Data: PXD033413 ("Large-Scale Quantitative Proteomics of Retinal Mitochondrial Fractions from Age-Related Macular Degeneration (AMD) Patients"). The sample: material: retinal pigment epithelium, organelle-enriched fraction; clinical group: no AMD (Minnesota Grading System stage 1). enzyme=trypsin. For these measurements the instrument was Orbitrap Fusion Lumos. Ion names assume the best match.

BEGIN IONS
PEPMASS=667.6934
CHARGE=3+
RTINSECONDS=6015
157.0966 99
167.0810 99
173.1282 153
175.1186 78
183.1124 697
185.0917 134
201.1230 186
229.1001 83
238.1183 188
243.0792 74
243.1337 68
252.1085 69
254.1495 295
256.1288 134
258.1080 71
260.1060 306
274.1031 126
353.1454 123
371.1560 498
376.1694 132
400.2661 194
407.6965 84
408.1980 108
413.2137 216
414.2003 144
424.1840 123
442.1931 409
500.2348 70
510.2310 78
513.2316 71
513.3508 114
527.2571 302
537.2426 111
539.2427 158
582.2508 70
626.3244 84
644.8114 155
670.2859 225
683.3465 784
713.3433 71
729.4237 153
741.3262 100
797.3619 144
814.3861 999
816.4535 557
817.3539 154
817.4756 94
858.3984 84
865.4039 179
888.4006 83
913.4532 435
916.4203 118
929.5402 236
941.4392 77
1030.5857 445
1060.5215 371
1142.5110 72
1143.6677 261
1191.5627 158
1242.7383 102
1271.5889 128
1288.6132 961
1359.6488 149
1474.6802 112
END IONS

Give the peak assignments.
[(175.1186, "y1"), (243.0792, "b2-17"), (260.1060, "b2"), (400.2661, "y3"), (500.2348, "internal QLEE"), (513.3508, "y4"), (729.4237, "y6"), (741.3262, "b6-18"), (816.4535, "y7"), (858.3984, "b7"), (929.5402, "y8"), (1030.5857, "y9"), (1143.6677, "y10"), (1242.7383, "y11")]

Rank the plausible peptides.
1) MQLEEQVLTISSEIPKR (99%)

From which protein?
RAD50-interacting protein 1 (RINT1, Q6NUQ1), residues 86 to 102.

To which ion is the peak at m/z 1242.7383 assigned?
The peak at m/z 1242.7383 is y11: the last 11 residues (VLTISSEIPKR), charge 1+.

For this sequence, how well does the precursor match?
theoretical_mz=667.6944; error=-1.4 ppm.

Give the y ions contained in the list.
y1, y3, y4, y6, y7, y8, y9, y10 and y11.